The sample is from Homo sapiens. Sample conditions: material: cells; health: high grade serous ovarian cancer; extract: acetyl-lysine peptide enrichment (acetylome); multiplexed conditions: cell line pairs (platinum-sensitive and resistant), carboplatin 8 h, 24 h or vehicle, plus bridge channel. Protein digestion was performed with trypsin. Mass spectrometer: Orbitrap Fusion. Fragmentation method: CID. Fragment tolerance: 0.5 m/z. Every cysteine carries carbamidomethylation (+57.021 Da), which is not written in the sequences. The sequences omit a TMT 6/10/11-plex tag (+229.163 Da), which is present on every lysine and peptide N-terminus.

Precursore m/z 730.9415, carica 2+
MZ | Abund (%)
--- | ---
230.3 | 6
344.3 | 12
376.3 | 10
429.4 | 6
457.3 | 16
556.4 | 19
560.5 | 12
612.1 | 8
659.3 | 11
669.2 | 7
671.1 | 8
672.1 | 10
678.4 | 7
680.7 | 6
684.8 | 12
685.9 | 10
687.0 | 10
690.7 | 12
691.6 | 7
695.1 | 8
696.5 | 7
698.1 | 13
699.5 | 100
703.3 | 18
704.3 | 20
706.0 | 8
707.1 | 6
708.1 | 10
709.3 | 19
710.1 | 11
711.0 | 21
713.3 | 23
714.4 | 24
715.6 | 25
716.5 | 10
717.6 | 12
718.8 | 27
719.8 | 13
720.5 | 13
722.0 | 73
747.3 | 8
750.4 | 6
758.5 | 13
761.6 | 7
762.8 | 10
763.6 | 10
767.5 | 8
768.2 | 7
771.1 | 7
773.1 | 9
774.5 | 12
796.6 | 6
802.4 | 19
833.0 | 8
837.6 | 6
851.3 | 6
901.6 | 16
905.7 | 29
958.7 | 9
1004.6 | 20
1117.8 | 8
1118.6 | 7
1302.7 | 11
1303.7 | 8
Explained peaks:
  560.5 y5
  659.3 y6 +V
  758.5 y7 +V
  905.7 y8 +F
  1004.6 y9 +V
  1117.8 y10 +L
  344.3 b1 +N
  457.3 b2 +L
  556.4 b3 +V
  802.4 b5 +FV
  901.6 b6 +V
  958.7 b7 +G
  429.4 a2
  774.5 a5
  722.0 p-H2O 2+
Ranked matches:
#1 NLVFVVGLSQR [confident, 99%]
Elemental formula: C64[13C]4H114N17[15N]O17; Backbone bonds with an ion: 7 of 10; Protein: CCR4-NOT transcription complex subunit 4 (CNOT4, O95628); Residues the ladder does not order: L8-R11